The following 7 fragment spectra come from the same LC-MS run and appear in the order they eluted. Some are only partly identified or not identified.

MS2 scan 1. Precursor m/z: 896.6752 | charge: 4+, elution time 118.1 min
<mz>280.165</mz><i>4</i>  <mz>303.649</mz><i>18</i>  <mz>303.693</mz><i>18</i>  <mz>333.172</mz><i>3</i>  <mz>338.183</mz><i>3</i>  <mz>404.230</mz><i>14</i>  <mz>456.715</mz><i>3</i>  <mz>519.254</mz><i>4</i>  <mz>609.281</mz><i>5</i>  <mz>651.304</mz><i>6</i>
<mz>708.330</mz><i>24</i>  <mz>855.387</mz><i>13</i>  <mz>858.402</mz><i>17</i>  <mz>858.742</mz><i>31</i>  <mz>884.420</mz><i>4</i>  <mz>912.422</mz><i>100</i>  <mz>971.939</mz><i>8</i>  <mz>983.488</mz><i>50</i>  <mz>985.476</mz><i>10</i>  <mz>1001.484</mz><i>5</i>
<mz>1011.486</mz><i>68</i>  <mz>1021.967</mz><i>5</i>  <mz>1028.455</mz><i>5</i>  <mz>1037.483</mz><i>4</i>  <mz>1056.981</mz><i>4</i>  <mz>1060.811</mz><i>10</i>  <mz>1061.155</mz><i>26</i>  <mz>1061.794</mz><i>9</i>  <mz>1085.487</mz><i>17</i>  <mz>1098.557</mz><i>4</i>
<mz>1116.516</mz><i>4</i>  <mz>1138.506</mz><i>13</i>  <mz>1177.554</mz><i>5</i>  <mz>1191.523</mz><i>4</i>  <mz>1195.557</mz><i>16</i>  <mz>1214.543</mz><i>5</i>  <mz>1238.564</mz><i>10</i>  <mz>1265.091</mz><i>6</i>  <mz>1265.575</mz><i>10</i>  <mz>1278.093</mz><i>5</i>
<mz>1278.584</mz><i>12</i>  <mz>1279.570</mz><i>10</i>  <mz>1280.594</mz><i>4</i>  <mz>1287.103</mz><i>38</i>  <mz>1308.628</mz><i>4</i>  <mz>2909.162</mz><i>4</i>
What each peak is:
404.230  y(3)
971.939  y(17)^2
1056.981  y(19)^2
1138.506  y(20)^2
1238.564  y(22)^2
1287.103  y(23)^2
651.304  b(5)
708.330  b(6)
855.387  b(7)
912.422  b(8)
456.715  b(8)^2
1011.486  b(9)
1195.557  b(11)
1308.628  b(24)^2
1278.093  y(23)-H2O^2
1278.584  y(23)-NH3^2
1177.554  b(11)-H2O
884.420  a(8)
983.488  a(9)
First choice: RTYTEGFGVPSLYAVYQNPTGNAENIALDWAK + a calcium ion in place of two protons (+37.947 Da) (site open) (confidence 0.40)
Neutral mass: 3582.672 Da

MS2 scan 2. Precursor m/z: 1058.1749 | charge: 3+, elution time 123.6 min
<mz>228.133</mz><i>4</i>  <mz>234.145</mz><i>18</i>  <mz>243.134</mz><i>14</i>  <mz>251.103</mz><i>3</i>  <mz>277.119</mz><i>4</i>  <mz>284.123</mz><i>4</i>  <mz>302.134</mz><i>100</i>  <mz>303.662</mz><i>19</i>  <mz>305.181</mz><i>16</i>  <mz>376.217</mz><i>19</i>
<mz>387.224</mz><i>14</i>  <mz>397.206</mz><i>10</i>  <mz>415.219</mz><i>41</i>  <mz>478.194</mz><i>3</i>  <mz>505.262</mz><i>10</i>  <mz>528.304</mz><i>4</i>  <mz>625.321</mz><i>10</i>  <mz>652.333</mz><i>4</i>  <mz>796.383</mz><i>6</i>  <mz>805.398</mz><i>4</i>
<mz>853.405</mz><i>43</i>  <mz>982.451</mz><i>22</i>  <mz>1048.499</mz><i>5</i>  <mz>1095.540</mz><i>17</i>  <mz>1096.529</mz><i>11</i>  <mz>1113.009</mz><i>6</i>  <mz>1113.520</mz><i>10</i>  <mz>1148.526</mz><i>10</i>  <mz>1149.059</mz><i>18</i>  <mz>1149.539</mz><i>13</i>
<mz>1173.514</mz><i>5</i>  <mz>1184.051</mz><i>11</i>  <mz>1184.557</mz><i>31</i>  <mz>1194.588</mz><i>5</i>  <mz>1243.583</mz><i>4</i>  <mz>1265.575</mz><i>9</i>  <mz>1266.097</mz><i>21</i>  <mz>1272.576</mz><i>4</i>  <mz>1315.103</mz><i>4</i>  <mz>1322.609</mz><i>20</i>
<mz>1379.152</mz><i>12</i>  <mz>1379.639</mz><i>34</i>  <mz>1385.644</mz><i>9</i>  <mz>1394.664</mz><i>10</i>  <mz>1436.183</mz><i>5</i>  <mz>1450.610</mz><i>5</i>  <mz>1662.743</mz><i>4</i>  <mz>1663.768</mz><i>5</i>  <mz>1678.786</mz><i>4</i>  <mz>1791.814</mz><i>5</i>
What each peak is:
234.145  y(2)
305.181  y(3)
376.217  y(4)
505.262  y(5)
652.333  y(6)
796.383  y(8)
853.405  y(9)
982.451  y(10)
1095.540  y(11)
1194.588  y(12)
1048.499  y(20)^2
1113.009  y(21)^2
1148.526  y(22)^2
1184.051  y(23)^2
1265.575  y(24)^2
1322.609  y(25)^2
1379.152  y(26)^2
302.134  b(3)
415.219  b(4)
528.304  b(5)
805.398  b(7)
284.123  b(3)-H2O
397.206  b(4)-H2O
625.321  b(6)-NH3
387.224  a(4)
228.133  IN internal
243.134  EI internal
277.119  FE internal
1113.520  y(21)^2 13C
1184.557  y(23)^2 13C
First choice: TAEIINYAAEEGLRMEGEVLEGGSFEAASK at M+1 (confidence 0.98)
Formula: C136H215N35O50S
Explained intensity: 72%
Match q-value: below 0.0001
Source protein: NADP-dependent glyceraldehyde-3-phosphate dehydrogenase (gapN, Q59931)
Species: Streptococcus mutans
Neutral mass: 3171.503 Da (M+1 peak)

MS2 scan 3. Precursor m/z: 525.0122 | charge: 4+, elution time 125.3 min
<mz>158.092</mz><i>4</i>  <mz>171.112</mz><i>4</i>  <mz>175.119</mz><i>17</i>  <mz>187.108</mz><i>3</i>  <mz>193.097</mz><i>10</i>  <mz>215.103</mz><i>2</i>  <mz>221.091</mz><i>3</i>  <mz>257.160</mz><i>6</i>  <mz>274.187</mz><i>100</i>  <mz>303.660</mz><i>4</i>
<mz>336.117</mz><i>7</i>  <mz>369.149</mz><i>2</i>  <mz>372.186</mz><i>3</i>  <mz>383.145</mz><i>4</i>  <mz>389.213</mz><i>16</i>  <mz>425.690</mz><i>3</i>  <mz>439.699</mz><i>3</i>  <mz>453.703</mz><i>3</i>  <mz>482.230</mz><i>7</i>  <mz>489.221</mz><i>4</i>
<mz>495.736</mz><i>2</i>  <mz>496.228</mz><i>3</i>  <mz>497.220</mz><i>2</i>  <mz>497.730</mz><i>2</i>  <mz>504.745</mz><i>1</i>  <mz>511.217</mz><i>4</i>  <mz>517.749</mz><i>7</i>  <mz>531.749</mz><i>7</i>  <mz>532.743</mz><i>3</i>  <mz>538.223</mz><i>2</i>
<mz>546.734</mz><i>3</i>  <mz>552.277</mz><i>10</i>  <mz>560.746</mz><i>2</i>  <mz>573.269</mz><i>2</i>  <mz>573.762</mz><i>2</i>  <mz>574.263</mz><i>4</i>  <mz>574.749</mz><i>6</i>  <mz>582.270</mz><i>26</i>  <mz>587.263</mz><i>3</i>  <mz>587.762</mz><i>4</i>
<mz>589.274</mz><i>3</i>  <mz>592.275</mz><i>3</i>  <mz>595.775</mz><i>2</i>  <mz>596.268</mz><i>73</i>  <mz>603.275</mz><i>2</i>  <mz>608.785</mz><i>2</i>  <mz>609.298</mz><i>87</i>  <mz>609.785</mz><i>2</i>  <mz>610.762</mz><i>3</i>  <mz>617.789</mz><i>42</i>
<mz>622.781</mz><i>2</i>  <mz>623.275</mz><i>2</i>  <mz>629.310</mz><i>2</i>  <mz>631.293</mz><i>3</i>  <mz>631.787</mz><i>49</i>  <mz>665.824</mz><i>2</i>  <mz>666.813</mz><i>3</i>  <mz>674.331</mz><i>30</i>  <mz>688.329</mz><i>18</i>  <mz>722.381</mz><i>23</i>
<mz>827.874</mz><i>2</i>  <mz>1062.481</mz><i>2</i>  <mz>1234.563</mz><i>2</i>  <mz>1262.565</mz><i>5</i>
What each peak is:
175.119  y(1)
274.187  y(2)
389.213  y(3)
552.277  y(4)
609.298  y(5)
722.381  y(6)
171.112  b(2)
1062.481  b(10)
1262.565  b(12)
158.092  y(1)-NH3
257.160  y(2)-NH3
372.186  y(3)-NH3
592.275  y(5)-NH3
1234.563  a(12)
187.108  DV-CO internal
193.097  GY-CO internal
215.103  DV internal
221.091  GY internal
336.117  GYD internal
First choice: AVDNVNNIIAEALIGYDVR with a calcium ion in place of two protons (+37.947 Da); the site is not settled (confidence 0.90)
Source protein: Enolase (eno, Q8DTS9)
Species: Streptococcus mutans
Neutral mass: 2096.020 Da

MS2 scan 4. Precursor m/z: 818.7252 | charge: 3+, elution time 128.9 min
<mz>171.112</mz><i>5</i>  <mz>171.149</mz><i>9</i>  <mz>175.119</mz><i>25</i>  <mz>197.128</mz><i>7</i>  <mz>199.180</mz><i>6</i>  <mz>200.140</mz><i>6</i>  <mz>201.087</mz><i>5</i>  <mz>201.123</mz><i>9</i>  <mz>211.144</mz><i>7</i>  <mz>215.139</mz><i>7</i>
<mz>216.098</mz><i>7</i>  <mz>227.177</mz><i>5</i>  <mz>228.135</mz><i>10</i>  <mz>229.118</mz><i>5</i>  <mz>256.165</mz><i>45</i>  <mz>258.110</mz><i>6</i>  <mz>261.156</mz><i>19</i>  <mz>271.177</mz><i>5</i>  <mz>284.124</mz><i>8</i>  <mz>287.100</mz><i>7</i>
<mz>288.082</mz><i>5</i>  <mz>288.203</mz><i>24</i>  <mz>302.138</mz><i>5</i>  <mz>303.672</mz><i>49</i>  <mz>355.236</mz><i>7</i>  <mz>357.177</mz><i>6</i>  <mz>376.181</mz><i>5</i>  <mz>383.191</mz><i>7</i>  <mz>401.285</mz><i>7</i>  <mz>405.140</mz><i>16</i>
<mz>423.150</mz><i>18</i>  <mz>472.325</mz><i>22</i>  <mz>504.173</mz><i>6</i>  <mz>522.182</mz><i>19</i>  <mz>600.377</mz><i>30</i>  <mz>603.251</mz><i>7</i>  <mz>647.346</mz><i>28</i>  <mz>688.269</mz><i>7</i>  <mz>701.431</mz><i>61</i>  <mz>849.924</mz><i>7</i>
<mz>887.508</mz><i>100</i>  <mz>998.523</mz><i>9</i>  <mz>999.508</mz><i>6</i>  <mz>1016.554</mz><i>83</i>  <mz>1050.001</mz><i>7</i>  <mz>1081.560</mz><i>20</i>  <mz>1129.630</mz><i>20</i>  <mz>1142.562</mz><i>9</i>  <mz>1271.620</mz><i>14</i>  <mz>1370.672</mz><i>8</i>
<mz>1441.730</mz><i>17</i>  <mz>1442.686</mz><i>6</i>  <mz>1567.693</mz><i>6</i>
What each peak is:
175.119  y(1)
288.203  y(2)
401.285  y(3)
472.325  y(4)
600.377  y(5)
701.431  y(6)
887.508  y(7)
1016.554  y(8)
1129.630  y(9)
288.082  b(3)
522.182  b(5)
271.177  y(2)-NH3
999.508  y(8)-NH3
1441.730  y(12)-NH3
504.173  b(5)-H2O
603.251  b(6)-H2O
171.112  AV internal
199.180  IL-CO internal
200.140  NL-CO internal
216.098  NT internal
227.177  IL internal
228.135  NL internal
357.177  NLE internal
First choice: DN(deam)GYAVGGFNTNNLEWTQAILR (confidence 0.95)
Formula: C108H160N30O36
Precursor error: -3.0 ppm
Explained intensity: 57%
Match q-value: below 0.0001
Source protein: Fructose-bisphosphate aldolase (IGS65_008215, A0AAX1K1L9)
Species: Streptococcus mutans
Neutral mass: 2453.154 Da

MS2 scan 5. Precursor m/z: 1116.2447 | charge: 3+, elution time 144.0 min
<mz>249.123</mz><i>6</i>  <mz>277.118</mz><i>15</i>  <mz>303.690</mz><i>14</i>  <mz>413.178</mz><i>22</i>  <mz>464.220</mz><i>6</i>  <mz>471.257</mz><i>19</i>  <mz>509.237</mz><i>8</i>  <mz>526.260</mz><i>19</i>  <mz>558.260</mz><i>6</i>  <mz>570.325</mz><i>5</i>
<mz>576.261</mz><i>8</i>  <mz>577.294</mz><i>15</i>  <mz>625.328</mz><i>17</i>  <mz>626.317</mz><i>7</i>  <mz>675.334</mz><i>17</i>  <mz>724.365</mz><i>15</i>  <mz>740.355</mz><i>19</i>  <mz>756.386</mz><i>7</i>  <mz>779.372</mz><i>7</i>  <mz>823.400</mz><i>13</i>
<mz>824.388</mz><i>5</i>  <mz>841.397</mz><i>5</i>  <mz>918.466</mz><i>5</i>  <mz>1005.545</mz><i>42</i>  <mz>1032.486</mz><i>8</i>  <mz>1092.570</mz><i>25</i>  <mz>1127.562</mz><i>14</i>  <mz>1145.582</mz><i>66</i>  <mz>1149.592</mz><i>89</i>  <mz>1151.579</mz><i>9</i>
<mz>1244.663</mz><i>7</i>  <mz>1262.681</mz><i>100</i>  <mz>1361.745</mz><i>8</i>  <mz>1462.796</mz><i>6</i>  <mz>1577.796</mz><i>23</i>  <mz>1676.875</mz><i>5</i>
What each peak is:
464.220  y(4)
577.294  y(5)
724.365  y(6)
1005.545  y(9)
1092.570  y(10)
1149.592  y(11)
1262.681  y(12)
1361.745  y(13)
1462.796  y(14)
1577.796  y(15)
1676.875  y(16)
277.118  b(2)
576.261  b(5)
675.334  b(6)
918.466  b(8)
1032.486  b(9)
1145.582  b(10)
779.372  b(14)^2
1244.663  y(12)-H2O
558.260  b(5)-H2O
1127.562  b(10)-H2O
249.123  a(2)
413.178  PSNN internal
471.257  KN(deam)NI internal
526.260  PSNNL internal
625.328  PSNNLV internal
First choice: EFIDAVKN(deam)NIPSNNLVDTVIGSPALFLEGMK (confidence 0.65); or EFIDAVKNN(deam)IPSNNLVDTVIGSPALFLEGMK (confidence 0.35)
Localization is not certain.
Source protein: Triosephosphate isomerase (tpiA, P72484)
Species: Streptococcus mutans
Neutral mass: 3345.712 Da

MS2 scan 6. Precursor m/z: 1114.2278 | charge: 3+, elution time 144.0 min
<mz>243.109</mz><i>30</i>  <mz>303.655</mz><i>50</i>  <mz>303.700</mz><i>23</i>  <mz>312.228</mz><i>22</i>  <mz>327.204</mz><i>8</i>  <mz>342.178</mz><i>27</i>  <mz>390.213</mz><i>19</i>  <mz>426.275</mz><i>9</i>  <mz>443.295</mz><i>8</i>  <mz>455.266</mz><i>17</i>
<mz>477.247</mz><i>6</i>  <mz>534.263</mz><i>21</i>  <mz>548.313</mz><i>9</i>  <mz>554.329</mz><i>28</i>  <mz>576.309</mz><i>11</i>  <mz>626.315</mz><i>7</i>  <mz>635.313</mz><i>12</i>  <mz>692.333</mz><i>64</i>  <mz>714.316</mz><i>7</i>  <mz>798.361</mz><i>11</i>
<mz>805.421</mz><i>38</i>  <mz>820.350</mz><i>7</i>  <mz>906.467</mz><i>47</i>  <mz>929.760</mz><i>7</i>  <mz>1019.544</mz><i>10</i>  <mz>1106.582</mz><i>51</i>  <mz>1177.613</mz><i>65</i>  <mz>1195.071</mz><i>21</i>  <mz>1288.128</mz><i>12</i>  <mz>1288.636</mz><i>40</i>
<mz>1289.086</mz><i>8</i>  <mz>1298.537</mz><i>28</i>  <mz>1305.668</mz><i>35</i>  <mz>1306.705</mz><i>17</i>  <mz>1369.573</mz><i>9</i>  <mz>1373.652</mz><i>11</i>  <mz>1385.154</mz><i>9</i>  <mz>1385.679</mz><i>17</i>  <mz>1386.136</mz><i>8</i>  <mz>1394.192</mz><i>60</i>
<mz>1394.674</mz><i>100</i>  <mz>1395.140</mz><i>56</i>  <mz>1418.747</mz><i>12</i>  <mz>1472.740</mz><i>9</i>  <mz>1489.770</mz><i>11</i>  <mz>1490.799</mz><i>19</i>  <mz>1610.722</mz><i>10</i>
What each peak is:
390.213  y(3)
477.247  y(4)
534.263  y(5)
635.313  y(6)
692.333  y(7)
805.421  y(8)
906.467  y(9)
1019.544  y(10)
1106.582  y(11)
1177.613  y(12)
1305.668  y(13)
1418.747  y(14)
1195.071  y(24)^2
1288.128  y(26)^2
1394.192  y(28)^2
312.228  b(3)
426.275  b(4)
554.329  b(5)
1373.652  b(14)
1472.740  b(15)
1288.636  y(13)-NH3
1385.154  y(28)-H2O^2
1385.679  y(28)-NH3^2
243.109  NQ internal
327.204  LVN internal
342.178  VNQ internal
First choice: VLVNQPDSVGGIGDVYTDALQASLTLGTGSWGK, carrying a sodium ion in place of a proton (+21.982 Da) at an undetermined site (confidence 0.90)
Source protein: Aldehyde-alcohol dehydrogenase (adhE, A0AAX1K2M4)
Species: Streptococcus mutans
Neutral mass: 3339.662 Da

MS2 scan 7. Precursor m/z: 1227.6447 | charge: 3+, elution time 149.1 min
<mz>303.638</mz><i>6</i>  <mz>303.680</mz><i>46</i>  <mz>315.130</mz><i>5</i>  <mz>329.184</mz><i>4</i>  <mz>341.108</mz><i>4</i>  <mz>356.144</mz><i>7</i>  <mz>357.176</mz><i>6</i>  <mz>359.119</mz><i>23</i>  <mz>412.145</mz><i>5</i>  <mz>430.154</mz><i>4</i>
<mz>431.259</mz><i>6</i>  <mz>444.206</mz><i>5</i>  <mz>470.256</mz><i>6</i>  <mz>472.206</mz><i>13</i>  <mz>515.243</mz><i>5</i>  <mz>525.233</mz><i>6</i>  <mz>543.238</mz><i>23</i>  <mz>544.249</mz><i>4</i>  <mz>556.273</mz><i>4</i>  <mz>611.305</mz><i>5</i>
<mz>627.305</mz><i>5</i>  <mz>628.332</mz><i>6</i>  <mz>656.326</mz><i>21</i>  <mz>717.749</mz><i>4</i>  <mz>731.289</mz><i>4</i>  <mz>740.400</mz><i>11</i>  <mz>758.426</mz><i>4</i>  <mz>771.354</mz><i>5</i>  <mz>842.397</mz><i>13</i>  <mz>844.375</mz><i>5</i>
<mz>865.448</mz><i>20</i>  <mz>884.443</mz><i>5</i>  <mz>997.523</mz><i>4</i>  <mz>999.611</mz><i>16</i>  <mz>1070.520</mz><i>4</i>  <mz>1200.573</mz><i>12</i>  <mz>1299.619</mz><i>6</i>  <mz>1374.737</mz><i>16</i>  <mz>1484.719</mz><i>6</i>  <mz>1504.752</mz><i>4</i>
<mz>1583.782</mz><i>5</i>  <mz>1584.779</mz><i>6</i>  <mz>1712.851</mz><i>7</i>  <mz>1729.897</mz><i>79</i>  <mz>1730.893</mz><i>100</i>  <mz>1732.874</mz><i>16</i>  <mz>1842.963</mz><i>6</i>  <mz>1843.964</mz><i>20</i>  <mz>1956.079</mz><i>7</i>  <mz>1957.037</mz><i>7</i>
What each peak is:
431.259  y(4)
758.426  y(7)
999.611  y(9)
1374.737  y(12)
1729.897  y(15)
865.448  y(15)^2
1842.963  y(16)
1956.079  y(17)
359.119  b(4)
472.206  b(5)
543.238  b(6)
656.326  b(7)
842.397  b(8)
1484.719  b(16)
1712.851  y(15)-NH3
341.108  b(4)-H2O
525.233  b(6)-H2O
444.206  a(5)
515.243  a(6)
628.332  a(7)
315.130  ADQ internal
356.144  PEE internal
357.176  DQI internal
470.256  DQII internal
731.289  PEEPYD internal
1730.893  y(15) 13C
First choice: N(deam)AGDIALWSGIAAGADQIIIPEEPYDIKEVVANVK (confidence 0.85)
Formula: C166H262N40O54
Precursor error: +3.7 ppm
Explained intensity: 68%
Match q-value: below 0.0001
Source protein: ATP-dependent 6-phosphofructokinase (pfkA, Q8DTX6)
Species: Streptococcus mutans
Neutral mass: 3679.912 Da

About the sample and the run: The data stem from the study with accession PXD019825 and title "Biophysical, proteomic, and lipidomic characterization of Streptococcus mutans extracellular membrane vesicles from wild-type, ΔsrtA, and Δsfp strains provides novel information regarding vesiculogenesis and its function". Sample: Streptococcus mutans serotype C. Streptococcus mutans wild type and deletion mutants of sortase A and the 4'-phosphopantetheinyl transferase Sfp were compared. These runs are the proteomes of cytoplasmic membrane preparations from each strain. The design tests how the gene deletions change the membrane proteome. Recorded for this sample: material: cytoplasmic membrane; medium: Terleckyj defined medium; genotype: wild type. Enzyme: trypsin. Data acquired on Q Exactive HF.